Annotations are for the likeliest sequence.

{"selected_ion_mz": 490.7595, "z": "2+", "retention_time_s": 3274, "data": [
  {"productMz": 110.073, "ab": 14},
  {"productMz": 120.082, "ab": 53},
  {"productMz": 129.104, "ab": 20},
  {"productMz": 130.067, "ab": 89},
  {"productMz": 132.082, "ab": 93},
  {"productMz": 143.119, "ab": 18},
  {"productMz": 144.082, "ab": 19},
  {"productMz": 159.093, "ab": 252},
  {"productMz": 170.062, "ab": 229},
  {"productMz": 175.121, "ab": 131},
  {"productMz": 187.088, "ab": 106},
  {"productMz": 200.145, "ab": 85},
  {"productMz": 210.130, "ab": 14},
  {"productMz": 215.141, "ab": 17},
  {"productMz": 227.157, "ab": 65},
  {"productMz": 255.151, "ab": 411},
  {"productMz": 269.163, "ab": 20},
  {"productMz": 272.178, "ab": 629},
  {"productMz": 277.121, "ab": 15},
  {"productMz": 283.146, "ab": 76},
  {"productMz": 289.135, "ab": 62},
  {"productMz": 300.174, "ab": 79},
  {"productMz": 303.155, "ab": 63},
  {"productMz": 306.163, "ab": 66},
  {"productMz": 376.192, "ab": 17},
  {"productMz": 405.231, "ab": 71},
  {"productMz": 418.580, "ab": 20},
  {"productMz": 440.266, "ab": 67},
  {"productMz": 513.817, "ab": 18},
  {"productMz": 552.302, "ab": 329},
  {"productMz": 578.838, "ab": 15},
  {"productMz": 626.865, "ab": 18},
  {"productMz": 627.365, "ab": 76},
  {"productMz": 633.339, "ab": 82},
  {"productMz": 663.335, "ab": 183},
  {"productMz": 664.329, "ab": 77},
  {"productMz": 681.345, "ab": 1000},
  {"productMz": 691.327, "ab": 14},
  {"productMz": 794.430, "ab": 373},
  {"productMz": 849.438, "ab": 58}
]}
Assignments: imm F = 120.08, imm W = 159.09, y1 = 175.12, a2 = 272.18, internal-EF = 277.12, y2-NH3 = 289.14, b2 = 300.17, y2 = 306.16, internal-EFV = 376.19, y3 = 405.23, y4 = 552.30, y5-H2O = 663.34, y5 = 681.35, y6 = 794.43
First choice: WIEFVMR [0.99]
PTMs: none; Theoretical neutral mass: 979.4950 Da; Error: +9.7 ppm; Measured neutral mass: 979.504 Da

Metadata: The material is from Homo sapiens. Precursor fragmentation: HCD.